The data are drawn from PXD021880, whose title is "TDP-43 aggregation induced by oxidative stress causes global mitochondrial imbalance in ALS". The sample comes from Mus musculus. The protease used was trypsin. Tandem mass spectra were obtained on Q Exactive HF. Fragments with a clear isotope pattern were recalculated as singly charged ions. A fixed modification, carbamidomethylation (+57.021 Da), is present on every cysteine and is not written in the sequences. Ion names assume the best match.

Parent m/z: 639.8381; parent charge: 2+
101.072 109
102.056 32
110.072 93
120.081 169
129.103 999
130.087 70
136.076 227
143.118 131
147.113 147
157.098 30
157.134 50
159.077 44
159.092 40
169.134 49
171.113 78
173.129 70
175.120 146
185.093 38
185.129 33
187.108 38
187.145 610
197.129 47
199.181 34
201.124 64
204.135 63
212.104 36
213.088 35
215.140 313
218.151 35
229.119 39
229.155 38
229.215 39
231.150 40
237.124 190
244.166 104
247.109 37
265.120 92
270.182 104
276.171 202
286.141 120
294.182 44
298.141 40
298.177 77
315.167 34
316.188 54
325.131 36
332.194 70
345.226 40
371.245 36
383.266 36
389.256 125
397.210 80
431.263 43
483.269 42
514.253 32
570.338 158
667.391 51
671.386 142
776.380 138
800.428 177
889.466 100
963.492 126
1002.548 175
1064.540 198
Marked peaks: {"y1+ +R": 175.120, "y3+ +GL": 345.226, "y5+ +PQ": 570.338, "y6+ +T": 671.386, "y7+ +E": 800.428, "y8+ +Y": 963.492, "y9+ +T": 1064.540, "b2+ +TL": 215.140, "b3+ +T": 316.188, "b2-H2O+": 197.129, "b3-H2O+": 298.177, "a2+": 187.145, "immonium Q": 101.072, "immonium E": 102.056, "immonium Y": 136.076}
Peptide: TLTYETPQGLR - 0.99
Modifications: none | Monoisotopic mass: 1277.6616 Da | Mass error: +0.1 ppm | Share of listed intensity explained: 36% | Bond coverage: 7 of 10 | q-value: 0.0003 | Protein: Holliday junction recognition protein (Hjurp, Q6PG16) | Location: 47-57 | Species: Mus musculus | Precursor neutral mass: 1277.662 Da | Order not fixed by the main ion series: T1-L2, P7-Q8, G9-L10